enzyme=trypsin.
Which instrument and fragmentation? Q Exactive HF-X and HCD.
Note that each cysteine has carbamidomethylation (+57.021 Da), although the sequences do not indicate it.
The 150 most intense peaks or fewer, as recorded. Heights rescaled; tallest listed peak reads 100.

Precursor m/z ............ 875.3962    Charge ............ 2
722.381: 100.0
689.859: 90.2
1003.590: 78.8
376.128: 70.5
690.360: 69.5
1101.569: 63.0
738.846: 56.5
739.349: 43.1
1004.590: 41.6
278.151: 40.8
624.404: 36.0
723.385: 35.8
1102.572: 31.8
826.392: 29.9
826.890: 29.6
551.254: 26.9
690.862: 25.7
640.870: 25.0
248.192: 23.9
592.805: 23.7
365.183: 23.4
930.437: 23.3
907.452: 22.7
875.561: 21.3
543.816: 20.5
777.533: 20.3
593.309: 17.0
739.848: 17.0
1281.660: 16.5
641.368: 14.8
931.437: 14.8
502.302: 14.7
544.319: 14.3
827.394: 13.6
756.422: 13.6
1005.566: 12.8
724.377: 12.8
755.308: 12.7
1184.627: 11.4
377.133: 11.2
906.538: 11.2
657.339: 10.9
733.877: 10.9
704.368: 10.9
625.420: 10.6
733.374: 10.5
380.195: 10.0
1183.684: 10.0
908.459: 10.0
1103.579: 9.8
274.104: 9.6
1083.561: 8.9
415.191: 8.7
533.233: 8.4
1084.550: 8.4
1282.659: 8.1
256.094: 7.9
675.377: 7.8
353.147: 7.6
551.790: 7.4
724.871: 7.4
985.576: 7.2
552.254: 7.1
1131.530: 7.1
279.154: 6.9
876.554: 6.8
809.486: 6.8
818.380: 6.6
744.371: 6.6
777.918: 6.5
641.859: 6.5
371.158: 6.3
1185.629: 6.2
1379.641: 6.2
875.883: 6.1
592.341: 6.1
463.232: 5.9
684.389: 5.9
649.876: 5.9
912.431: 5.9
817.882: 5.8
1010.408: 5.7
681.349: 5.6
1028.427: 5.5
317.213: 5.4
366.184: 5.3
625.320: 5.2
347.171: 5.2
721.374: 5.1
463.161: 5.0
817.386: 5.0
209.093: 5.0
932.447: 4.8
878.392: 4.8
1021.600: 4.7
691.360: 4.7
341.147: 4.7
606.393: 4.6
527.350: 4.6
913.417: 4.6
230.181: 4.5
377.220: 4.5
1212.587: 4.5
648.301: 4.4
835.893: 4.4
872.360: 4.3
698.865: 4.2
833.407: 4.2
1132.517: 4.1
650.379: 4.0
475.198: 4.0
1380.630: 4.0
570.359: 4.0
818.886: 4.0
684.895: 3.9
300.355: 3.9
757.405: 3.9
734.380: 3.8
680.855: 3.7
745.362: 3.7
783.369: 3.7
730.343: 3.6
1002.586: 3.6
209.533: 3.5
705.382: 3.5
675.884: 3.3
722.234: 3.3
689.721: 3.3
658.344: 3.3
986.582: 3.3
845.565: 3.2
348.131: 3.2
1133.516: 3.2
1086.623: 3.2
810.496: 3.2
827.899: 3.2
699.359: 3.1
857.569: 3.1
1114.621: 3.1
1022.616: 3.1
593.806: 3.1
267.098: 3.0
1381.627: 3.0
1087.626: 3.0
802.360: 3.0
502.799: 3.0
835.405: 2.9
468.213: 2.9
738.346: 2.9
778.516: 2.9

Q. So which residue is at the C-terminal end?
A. K, that is, lysine.

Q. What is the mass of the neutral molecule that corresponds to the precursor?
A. It comes to 1748.778 Da, via (m/z − 1.00728) × 2.

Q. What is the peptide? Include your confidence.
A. GESPPT[+79.9663]PPGQPPIS[+79.9663]PK[+4.0251]
Confidence: firm

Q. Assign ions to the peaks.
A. y2-H2O (230.181), y2 (248.192), b3-H2O (256.094), b3 (274.104), y3-H3PO4 (317.213), b4-H2O (353.147), b4 (371.158), int PPT[+79.9663] (376.128), int PPT[+79.9663]+i (377.133), int PPGQ (380.195), y3 (415.191), int SPPT[+79.9663] (463.161), b5 (468.213), int PPIS[+79.9663] (475.198), y10-H3PO4^2 (502.302), y10-H3PO4^2+i (502.799), y5-H3PO4 (527.350), y11-H3PO4^2 (592.805), y11-H3PO4^2+i (593.309), y11-H3PO4^2+2i (593.806), y6-H3PO4 (624.404), b7-H3PO4 (648.301), y13-H3PO4^2 (689.859), y13-H3PO4^2+i (690.360), y13-H3PO4^2+2i (690.862), y13-H3PO4^2+3i (691.360), y6-H2O (704.368), y6 (722.381), y6+i (723.385), y14-H3PO4^2 (733.374), y14-H3PO4^2+i (733.877), y14-H3PO4^2+2i (734.380), y13^2 (738.846), y13^2+i (739.349), y13^2+2i (739.848), b8-H3PO4 (745.362), y8-H3PO4 (809.486), y8-H3PO4+i (810.496), y7-NH3 (833.407), y9-H3PO4 (906.538), b10-H3PO4 (930.437), b10-H3PO4+i (931.437), b10-H3PO4+2i (932.447), y10-H3PO4 (1003.590), y10-H3PO4+i (1004.590), b10-H2O (1010.408), y10-H2O (1083.561), y10-NH3 (1084.550), y10 (1101.569), y10+i (1102.572), y10+2i (1103.579), y12-H3PO4 (1281.660), y12-H3PO4+i (1282.659), y12 (1379.641)

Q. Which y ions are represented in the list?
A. y2, y3, y6, y10, y12 and y13.

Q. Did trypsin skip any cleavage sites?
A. No.